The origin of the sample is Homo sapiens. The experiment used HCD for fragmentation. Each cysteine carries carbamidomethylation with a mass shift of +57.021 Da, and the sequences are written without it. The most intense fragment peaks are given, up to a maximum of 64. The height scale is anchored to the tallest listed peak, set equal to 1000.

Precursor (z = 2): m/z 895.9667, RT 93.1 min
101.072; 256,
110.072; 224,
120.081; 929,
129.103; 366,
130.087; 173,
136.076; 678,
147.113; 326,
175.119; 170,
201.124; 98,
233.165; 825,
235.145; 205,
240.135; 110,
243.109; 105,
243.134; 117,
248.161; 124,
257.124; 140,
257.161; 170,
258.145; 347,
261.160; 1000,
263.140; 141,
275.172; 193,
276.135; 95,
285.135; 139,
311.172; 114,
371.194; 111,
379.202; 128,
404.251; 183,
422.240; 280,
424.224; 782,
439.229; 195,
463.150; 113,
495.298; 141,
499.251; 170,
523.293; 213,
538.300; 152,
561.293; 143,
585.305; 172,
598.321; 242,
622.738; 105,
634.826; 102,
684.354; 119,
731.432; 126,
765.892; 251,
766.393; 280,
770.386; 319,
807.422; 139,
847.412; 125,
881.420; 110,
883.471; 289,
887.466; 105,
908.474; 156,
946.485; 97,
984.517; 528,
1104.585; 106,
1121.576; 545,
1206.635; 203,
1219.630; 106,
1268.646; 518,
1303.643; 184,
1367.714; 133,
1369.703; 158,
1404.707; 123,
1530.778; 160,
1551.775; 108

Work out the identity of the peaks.
147.113 (y1 +K), 275.172 (y2 +Q), 422.240 (y3 +F), 585.305 (y4 +Y), 770.386 (y6 +GQ), 883.471 (y7 +L), 984.517 (y8 +T), 1121.576 (y9 +H), 561.293 (y9++), 1268.646 (y10 +F), 634.826 (y10++), 1367.714 (y11 +V), 684.354 (y11++), 1530.778 (y12 +Y), 765.892 (y12++), 261.160 (b2 +FI), 424.224 (b3 +Y), 523.293 (b4 +V), 807.422 (b6 +FH), 908.474 (b7 +T), 1206.635 (b10 +LGQ), 1369.703 (b11 +Y), 129.103 (y1-H2O), 130.087 (y1-NH3), 257.161 (y2-H2O), 258.145 (y2-NH3), 233.165 (a2), 495.298 (a4), 235.145 (internal-YV-CO), 263.140 (internal-YV), 276.135 (internal-FQ), 285.135 (internal-FH), 101.072 (imm(Q)), 110.072 (imm(H)), 120.081 (imm(F)), 136.076 (imm(Y)), 766.393 (y12++ 13C)

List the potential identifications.
FIYVFHTLGQYFQK
Certainty: 99%
Alternatives: none

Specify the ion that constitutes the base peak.
m/z 261.160 corresponds to b2, i.e. the first 2 residues (FI), charge 1+.

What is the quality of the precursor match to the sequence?
Calculated m/z: 895.9669; error: -0.2 ppm.

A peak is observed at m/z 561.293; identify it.
The signal at m/z 561.293 is annotated y9++: the last 9 residues (HTLGQYFQK), charge 2+.

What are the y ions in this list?
y1, y2, y3, y4, y6, y7, y8, y9, y10, y11 and y12.